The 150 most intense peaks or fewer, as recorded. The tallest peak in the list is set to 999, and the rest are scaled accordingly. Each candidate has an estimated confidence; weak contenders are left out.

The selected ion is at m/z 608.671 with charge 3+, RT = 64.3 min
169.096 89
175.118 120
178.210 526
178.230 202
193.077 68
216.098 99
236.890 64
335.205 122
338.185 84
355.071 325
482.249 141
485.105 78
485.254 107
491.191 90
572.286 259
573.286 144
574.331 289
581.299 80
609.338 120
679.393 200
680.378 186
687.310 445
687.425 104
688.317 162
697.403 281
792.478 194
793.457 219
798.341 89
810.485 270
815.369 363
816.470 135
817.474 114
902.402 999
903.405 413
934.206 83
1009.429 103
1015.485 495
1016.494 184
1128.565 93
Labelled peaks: 175.118 is y(1), 574.331 is y(5), 687.425 is y(6), 816.470 is y(7), 169.096 is b(2), 335.205 is y(6)-H2O^2+, 817.474 is y(7) M+1
Peptide call: APAEILNGK[GG]EISAQIR
Confidence: 90%
PTMs: a diglycine remnant of ubiquitin on K9
Formula: C78H134N24O26
Matched intensity: 12%
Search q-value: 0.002
From protein: C-1-tetrahydrofolate synthase, cytoplasmic (MTHFD1, P11586)
Residues: 2-17
Protein's organism: Homo sapiens
Residues whose order the peaks leave open: A1-P2, A3-K9, S12-I15

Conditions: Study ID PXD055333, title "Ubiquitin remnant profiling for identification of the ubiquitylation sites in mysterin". Species: Homo sapiens. The sample: strain: HEK293T; material: cells; extract: K-ε-GG ubiquitin remnant peptide enrichment. The protease here was trypsin. Spectra were recorded on Orbitrap Fusion Lumos using HCD fragmentation.